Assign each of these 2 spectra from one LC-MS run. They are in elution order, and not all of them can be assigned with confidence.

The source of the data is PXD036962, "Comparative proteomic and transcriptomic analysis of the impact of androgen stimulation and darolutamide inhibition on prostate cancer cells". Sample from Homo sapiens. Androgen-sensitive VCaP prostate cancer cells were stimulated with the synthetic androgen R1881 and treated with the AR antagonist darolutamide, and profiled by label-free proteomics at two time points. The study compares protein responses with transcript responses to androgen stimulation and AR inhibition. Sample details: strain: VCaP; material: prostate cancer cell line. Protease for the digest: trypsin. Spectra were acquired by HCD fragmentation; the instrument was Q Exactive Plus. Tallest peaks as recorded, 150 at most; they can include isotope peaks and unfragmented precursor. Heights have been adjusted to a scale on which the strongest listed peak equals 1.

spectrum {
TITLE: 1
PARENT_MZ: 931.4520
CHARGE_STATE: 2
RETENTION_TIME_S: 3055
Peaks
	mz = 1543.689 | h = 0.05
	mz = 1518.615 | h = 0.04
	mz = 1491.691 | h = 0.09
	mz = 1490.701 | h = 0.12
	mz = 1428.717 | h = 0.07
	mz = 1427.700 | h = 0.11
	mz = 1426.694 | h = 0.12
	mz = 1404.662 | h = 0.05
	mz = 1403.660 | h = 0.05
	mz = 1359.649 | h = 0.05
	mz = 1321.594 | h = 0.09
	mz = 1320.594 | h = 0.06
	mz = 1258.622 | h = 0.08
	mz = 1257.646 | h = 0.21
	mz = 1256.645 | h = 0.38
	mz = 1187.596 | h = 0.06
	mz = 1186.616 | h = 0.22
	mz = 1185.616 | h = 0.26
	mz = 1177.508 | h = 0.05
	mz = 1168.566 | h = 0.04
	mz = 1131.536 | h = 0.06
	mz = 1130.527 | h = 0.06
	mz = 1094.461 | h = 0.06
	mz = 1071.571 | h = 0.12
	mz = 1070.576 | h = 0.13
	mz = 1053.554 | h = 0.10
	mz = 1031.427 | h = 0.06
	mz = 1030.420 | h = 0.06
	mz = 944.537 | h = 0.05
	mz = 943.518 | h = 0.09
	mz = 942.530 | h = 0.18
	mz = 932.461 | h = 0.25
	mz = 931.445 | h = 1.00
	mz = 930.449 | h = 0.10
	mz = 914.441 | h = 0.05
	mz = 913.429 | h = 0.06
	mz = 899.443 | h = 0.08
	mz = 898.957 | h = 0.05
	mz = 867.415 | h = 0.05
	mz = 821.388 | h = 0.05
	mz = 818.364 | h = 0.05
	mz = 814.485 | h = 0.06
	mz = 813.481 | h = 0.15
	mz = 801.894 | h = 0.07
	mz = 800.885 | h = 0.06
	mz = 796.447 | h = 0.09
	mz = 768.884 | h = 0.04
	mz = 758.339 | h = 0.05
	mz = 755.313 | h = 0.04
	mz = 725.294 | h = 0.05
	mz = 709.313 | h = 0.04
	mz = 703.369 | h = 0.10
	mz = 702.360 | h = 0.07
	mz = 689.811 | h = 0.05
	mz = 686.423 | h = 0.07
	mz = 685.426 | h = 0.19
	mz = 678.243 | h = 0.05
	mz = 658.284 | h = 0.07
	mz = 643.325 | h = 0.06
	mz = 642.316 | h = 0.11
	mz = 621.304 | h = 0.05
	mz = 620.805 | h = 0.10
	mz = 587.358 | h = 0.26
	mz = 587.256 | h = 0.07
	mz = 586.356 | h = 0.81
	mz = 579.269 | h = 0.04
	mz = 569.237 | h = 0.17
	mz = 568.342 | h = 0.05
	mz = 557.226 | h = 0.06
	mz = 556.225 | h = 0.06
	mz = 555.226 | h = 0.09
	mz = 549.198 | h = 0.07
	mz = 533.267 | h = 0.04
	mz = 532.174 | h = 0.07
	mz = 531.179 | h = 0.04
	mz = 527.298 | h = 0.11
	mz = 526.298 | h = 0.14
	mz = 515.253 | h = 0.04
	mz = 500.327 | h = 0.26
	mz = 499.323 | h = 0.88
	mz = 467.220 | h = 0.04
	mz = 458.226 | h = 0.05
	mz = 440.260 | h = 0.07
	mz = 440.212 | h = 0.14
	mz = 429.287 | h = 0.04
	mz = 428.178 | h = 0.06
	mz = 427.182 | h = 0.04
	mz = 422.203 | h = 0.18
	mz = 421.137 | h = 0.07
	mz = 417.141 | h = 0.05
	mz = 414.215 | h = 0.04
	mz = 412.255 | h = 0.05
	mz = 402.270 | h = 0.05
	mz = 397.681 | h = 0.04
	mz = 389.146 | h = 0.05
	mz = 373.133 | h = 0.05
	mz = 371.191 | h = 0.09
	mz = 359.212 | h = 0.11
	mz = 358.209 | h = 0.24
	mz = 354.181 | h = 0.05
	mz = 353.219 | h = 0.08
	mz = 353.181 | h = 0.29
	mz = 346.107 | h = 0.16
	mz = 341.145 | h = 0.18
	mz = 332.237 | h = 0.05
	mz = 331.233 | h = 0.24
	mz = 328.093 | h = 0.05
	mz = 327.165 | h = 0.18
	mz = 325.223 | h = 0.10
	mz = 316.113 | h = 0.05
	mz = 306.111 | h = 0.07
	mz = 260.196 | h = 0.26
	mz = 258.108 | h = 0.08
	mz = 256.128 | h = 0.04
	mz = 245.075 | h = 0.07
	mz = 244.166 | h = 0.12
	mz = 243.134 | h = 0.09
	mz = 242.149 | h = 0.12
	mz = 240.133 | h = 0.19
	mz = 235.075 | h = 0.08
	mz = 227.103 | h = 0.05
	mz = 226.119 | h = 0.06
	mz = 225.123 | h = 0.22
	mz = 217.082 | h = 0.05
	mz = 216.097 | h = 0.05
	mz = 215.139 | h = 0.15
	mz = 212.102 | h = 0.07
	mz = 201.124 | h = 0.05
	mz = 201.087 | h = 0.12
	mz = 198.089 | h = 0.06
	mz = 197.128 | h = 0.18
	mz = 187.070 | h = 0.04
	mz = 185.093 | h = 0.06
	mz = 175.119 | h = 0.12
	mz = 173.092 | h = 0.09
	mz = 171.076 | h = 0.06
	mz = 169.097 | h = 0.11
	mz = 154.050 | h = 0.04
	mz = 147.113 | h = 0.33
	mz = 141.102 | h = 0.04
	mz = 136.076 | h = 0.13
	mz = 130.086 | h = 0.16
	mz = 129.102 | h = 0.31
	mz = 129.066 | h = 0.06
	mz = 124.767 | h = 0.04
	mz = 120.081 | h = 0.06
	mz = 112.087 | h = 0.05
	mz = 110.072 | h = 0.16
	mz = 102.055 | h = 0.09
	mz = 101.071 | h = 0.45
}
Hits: no peptide assigned
A peptide near this m/z would explain some peaks: ELQSM[+15.9949]ADQEQVSPAAIK [z=2] - y1 (147.113), b2 (243.134), y2 (260.196), y3 (331.233), b3 (371.191), y4 (402.270), b4 (458.226), y5 (499.323), y6 (586.356), y7 (685.426), y8 (813.481), y9 (942.530), y11 (1185.616), y12 (1256.645)

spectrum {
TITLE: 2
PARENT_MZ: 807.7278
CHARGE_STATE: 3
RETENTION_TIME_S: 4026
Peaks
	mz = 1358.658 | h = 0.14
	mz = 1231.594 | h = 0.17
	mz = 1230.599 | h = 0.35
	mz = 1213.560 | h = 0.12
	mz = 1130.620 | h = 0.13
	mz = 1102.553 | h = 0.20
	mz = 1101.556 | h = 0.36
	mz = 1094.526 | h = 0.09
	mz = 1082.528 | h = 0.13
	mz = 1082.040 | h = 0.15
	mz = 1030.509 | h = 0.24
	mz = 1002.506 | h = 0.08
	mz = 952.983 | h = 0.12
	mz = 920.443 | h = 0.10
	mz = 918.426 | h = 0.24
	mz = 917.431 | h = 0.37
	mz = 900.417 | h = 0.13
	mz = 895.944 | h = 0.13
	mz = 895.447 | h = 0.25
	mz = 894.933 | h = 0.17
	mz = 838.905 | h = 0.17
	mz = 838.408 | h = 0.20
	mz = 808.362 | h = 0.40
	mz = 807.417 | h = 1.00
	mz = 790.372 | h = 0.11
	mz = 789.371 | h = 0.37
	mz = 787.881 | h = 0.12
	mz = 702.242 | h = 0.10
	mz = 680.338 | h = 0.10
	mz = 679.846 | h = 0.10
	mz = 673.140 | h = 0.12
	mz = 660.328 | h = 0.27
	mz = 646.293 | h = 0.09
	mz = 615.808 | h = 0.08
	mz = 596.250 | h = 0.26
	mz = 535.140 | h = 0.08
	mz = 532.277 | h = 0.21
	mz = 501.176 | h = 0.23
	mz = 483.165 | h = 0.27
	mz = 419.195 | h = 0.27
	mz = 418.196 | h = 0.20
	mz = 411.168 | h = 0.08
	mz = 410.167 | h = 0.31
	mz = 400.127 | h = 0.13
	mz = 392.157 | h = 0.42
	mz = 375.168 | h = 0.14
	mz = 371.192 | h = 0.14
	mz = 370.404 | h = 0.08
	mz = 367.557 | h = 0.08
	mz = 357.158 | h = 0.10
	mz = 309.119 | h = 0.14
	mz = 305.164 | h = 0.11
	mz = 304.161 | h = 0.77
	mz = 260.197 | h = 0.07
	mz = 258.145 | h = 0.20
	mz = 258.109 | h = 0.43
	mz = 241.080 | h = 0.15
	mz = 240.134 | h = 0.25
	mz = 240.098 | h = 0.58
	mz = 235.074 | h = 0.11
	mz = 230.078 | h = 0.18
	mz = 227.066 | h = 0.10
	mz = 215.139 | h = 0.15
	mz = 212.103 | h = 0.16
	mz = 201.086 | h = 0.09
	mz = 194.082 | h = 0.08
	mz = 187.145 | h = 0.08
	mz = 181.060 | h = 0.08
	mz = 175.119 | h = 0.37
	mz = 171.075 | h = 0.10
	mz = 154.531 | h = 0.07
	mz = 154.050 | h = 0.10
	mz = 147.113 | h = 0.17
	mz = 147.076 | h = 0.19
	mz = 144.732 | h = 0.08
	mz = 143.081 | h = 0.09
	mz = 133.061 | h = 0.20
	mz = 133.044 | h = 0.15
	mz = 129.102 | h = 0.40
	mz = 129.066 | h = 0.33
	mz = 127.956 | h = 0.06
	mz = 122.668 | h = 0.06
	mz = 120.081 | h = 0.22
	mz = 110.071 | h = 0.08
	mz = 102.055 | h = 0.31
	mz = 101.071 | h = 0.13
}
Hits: unidentified